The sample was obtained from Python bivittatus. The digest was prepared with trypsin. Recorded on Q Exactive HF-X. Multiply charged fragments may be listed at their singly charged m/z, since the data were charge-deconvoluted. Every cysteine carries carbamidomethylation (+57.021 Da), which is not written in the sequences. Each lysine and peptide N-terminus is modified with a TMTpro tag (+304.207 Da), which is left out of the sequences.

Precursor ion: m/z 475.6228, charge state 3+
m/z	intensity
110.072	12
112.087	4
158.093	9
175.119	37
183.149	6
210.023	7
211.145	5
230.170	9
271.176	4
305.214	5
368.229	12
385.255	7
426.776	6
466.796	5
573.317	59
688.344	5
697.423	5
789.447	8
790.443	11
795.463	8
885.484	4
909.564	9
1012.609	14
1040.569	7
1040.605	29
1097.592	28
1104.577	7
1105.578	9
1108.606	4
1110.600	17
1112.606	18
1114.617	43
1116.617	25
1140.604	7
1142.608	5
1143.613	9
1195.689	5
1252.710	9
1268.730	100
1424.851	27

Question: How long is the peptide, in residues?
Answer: The peptide is 7 residues long.

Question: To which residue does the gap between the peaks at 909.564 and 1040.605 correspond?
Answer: The residue mass of methionine (M) is 131.040, which matches the gap of 131.041.

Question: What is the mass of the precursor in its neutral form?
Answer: The neutral mass is 1423.847 Da, from (m/z − 1.00728) × 3.

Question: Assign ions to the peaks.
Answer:
175.119,y(1) +R
385.255,y(3) +PL
573.317,y(5) +GM
688.344,y(6) +D
426.776,b(2)(2+) +KD
909.564,b(3) +G
1040.605,b(4) +M
158.093,y(1)-NH3
271.176,y(2)-NH3
368.229,y(3)-NH3
1012.609,a(4)
1424.851,prec
112.087,imm(R-NH3)
305.214,whole tag

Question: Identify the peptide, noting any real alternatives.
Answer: KDGMPLR, probability 99%

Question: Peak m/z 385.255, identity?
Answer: The peak at m/z 385.255 is y(3): the last 3 residues (PLR), charge 1+.